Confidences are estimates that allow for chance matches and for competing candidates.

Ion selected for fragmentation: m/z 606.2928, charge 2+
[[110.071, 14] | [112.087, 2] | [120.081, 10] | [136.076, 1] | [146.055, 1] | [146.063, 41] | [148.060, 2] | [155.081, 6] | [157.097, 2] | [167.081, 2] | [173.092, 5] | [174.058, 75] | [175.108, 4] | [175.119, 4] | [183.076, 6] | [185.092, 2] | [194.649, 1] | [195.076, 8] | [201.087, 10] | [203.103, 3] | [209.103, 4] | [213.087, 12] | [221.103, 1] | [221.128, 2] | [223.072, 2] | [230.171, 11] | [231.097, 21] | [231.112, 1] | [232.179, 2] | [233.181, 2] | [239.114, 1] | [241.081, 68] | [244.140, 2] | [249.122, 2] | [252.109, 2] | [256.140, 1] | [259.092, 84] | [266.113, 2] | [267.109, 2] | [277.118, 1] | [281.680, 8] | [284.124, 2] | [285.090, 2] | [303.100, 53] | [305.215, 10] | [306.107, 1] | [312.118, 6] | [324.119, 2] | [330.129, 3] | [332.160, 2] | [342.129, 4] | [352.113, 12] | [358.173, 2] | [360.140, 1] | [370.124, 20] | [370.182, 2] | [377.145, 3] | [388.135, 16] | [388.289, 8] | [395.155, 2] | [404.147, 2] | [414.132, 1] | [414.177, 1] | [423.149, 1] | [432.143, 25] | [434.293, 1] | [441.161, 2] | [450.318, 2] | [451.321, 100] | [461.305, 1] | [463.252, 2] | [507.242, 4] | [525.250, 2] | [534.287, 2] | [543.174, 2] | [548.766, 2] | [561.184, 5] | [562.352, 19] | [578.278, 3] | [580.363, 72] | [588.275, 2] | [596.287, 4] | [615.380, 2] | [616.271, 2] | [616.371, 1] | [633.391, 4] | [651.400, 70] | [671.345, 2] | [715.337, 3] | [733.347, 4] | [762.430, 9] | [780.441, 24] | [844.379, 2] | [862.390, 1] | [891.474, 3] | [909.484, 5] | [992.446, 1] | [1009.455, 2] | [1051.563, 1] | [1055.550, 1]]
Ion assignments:
m/z 451.32: y1
m/z 651.40: y3
m/z 780.44: y4
m/z 909.48: y5
m/z 174.06: b1
m/z 303.10: b2
m/z 432.14: b3
m/z 561.18: b4
m/z 434.29: y1-NH3
m/z 633.39: y3-H2O
m/z 762.43: y4-H2O
m/z 891.47: y5-H2O
m/z 285.09: b2-H2O
m/z 414.13: b3-H2O
m/z 543.17: b4-H2O
m/z 146.06: a1
m/z 404.15: a3
m/z 173.09: internal EA-CO
m/z 183.08: internal EA-H2O
m/z 201.09: internal EA
m/z 231.10: internal EE-CO
m/z 241.08: internal EE-H2O
m/z 259.09: internal EE
m/z 312.12: internal EEA-H2O
m/z 330.13: internal EEA
m/z 370.12: internal EEE-H2O
m/z 388.14: internal EEE
m/z 305.22: tag ion
ID: (ac)-MEEEEAK(tmtpro)
Est. probability: 60%
Close rivals: (ac)-MEEEAEK(tmtpro) (prob. 35%)
The peaks leave doubt about the order of one residue pair.

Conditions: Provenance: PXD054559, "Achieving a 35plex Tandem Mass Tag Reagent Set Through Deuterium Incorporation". Source species: Homo sapiens. The sample: material: cells. Proteins were digested with trypsin. Fragmentation by HCD.